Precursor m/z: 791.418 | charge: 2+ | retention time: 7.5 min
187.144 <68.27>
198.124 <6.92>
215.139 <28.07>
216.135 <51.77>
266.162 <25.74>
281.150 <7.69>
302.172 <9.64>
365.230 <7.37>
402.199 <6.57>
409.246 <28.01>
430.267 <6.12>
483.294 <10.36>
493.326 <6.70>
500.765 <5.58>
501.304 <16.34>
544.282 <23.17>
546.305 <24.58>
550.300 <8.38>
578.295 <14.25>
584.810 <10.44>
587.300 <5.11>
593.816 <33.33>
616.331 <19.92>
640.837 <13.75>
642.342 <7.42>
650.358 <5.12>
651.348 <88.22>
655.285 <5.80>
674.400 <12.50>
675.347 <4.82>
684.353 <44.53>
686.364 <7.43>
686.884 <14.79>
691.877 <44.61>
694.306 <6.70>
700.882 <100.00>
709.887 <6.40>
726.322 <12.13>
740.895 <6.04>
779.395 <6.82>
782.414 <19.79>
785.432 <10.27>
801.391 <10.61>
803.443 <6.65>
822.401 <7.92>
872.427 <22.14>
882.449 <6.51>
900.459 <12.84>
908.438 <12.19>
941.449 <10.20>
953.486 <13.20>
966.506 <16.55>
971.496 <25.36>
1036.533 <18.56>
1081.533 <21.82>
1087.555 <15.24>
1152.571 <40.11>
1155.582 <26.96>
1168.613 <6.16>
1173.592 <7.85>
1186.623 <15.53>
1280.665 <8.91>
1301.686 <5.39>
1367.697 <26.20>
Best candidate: TLSKADYEKHKVY
Match probability: 0.99
PTMs: none
Calculated mass: 1580.8199 Da
Share of listed intensity explained: 76%
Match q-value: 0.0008
Measured neutral mass: 1580.821 Da
Order taken from the database: none
Interpreted peaks: 187.144 a2; 198.124 int(SK-18); 215.139 b2; 216.135 int(SK); 266.162 int(KH); 281.150 y2; 302.172 b3; 365.230 int(HKV); 402.199 int(SKAD); 409.246 y3; 430.267 b4; 483.294 b5-18; 493.326 int(KHKV); 501.304 b5; 546.305 y4; 578.295 b10-18^2+; 587.300 b10^2+; 616.331 b6; 640.837 y10^2+; 642.342 b11-18^2+; 651.348 b11^2+; 674.400 y5; 675.347 y11-18^2+; 684.353 y11^2+; 691.877 b12-18^2+; 700.882 b12^2+; 740.895 y12^2+; 779.395 b7; 782.414 precursor-18^2+; 785.432 y6-18; 803.443 y6; 908.438 b8; 966.506 y7; 1036.533 b9; 1081.533 y8; 1152.571 y9; 1155.582 b10-18; 1173.592 b10; 1280.665 y10; 1301.686 b11; 1367.697 y11

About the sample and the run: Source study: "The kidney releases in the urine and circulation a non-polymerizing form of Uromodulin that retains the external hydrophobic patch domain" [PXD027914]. Material from Homo sapiens was analysed. Conditions of this sample: method: Orbitrap Fusion Lumos, chymotrypsin digest, EThcD. Proteolysis: chymotrypsin. Fragmentation technique: HCD.